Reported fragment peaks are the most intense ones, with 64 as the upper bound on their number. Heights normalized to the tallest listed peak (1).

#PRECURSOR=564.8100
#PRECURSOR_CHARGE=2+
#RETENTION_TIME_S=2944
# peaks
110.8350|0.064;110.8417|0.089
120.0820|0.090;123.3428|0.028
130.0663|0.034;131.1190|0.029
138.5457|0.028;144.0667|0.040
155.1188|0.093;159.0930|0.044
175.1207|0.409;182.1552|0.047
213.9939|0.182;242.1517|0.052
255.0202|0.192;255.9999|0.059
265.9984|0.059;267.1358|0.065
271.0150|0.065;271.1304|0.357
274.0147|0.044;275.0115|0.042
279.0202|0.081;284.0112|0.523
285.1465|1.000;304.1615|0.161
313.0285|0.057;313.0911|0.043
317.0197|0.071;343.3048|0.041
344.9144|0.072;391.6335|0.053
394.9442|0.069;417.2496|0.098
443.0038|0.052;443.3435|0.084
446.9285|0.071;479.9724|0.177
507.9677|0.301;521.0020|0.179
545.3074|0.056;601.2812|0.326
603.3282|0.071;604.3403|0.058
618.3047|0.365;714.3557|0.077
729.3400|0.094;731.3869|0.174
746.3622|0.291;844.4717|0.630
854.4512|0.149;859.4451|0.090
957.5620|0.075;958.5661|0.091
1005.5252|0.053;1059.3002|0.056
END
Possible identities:
#1 (ac)-ELLQWLER (prob. 0.99)
Molecular formula: C52H81N13O15
Bond coverage: 7 of 7
From protein: Insulin-like 3 (INSL3, P51460)
Species: Homo sapiens
Measured neutral mass: 1127.605 Da
Order not fixed by the main ion series: none
Interpreted peaks:
144.0667 → a1
159.0930 → immonium W
175.1207 → y1
267.1358 → b2-H2O
285.1465 → b2
304.1615 → y2
417.2496 → y3
603.3282 → y4
714.3557 → y5-NH3
731.3869 → y5
844.4717 → y6
957.5620 → y7

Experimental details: This one is from Homo sapiens. Protein cleavage by trypsin. Fragmentation was done with HCD.